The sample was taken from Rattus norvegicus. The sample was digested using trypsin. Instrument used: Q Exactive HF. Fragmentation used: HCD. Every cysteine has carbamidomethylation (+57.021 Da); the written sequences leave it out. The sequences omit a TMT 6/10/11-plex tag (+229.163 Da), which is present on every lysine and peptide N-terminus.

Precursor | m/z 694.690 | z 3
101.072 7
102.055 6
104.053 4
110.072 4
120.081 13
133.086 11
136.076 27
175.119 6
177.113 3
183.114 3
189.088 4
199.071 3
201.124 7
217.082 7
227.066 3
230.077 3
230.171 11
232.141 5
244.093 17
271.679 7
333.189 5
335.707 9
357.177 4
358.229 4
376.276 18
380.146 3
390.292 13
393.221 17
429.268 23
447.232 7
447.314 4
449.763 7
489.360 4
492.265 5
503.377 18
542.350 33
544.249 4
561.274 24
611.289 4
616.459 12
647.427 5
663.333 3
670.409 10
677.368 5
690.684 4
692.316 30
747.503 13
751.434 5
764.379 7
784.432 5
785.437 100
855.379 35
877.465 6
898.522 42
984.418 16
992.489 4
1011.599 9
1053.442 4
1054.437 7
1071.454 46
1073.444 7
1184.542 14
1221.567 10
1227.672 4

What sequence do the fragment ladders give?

In neutral form, the 3+ precursor at m/z 694.690 has a mass of 2081.048 Da.

Starting from water plus a proton (19.018), the y series reads from the C-terminus:
y1 175.119: +156.101 = R
y2 232.141: +57.022 = G
y3 333.189: +101.048 = T
y4 447.232: +114.043 = N
y5 561.274: +114.042 = N
y6 692.316: +131.042 = M
y7 855.379: +163.063 = Y
y8 984.418: +129.039 = E
y9 1071.454: +87.036 = S
y10 1184.542: +113.088 = L/I
Gap between the last y ion and the whole peptide (MH+): 897.51 = a stretch of undetermined residues

b fragments, read from the N-terminus, starting with one proton (1.007):
b1 358.229: +357.222 = Q with the terminal +229.16
b2 429.268: +71.039 = A
b3 542.350: +113.082 = L/I
b4 670.409: +128.059 = Q
b5 785.437: +115.028 = D
b6 898.522: +113.085 = L/I
b7 1011.599: +113.077 = L/I
b9 1227.672: +216.073 = possibly D + T, or E + S (order not shown)

The matching peptide is QALQDLLSEYMNNTGR; 2081.041 Da is its calculated mass. Note that the steps do not separate L from I.

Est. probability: 0.99
Assignments:
m/z 101.072: immonium Q
m/z 102.055: immonium E
m/z 104.053: immonium M
m/z 136.076: immonium Y
m/z 175.119: y1
m/z 183.114: int(LS-H2O)
m/z 189.088: int(SE-CO)
m/z 199.071: int(SE-H2O)
m/z 201.124: int(LS)
m/z 217.082: int(SE)
m/z 230.171: whole tag
m/z 232.141: y2
m/z 244.093: int(QD)
m/z 333.189: y3
m/z 357.177: int(LQD)
m/z 358.229: b1
m/z 380.146: int(SEY)
m/z 429.268: b2
m/z 447.232: y4
m/z 542.350: b3
m/z 544.249: y5-NH3
m/z 561.274: y5
m/z 670.409: b4
m/z 692.316: y6
m/z 785.437: b5
m/z 855.379: y7
m/z 898.522: b6
m/z 984.418: y8
m/z 1011.599: b7
m/z 1053.442: y9-H2O
m/z 1054.437: y9-NH3
m/z 1071.454: y9
m/z 1184.542: y10
m/z 1227.672: b9